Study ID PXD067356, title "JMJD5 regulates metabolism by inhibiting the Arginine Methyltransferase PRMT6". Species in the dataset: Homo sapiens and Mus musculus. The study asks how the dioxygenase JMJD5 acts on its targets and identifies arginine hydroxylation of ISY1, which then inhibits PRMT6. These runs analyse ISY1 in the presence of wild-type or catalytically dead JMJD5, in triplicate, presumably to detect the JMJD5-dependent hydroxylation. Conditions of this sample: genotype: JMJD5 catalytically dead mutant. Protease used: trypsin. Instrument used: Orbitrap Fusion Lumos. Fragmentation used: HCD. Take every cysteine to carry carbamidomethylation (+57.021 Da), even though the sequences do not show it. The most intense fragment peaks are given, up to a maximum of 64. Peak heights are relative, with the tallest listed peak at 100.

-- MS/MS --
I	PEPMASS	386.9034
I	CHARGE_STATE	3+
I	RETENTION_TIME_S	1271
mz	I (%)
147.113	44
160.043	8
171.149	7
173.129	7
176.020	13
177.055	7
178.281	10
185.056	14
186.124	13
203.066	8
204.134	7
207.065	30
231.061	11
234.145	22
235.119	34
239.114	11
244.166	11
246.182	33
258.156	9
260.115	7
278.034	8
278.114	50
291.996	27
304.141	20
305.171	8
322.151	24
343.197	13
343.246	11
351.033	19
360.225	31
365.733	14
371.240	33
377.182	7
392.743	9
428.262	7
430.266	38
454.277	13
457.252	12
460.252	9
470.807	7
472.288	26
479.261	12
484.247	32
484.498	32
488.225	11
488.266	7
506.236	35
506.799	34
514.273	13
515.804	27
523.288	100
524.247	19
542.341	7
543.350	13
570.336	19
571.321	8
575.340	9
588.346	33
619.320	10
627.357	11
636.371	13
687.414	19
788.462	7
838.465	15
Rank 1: RTITVGRLDK 0.99
Molecular formula: C49H91N17O15 | Mass error: +0.3 ppm | Intensity explained: 24% | Cleavages seen: 6 of 9 | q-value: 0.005 | Source protein: Splicing factor, arginine/serine-rich 19 (SCAF1, Q9H7N4) | Location: 703-712 | Organism: Homo sapiens | Residues whose order the peaks leave open: R1-T2, G6-R7, L8-D9
Marked peaks: y1 at 147.113, b3^2 at 186.124, b2 at 258.156, a3 at 343.246, b3 at 371.240, b7^2 at 392.743, b4-H2O at 454.277, b4 at 472.288, b9^2 at 506.799, y5-H2O at 570.336, y5-NH3 at 571.321, y5 at 588.346, y6 at 687.414, y7 at 788.462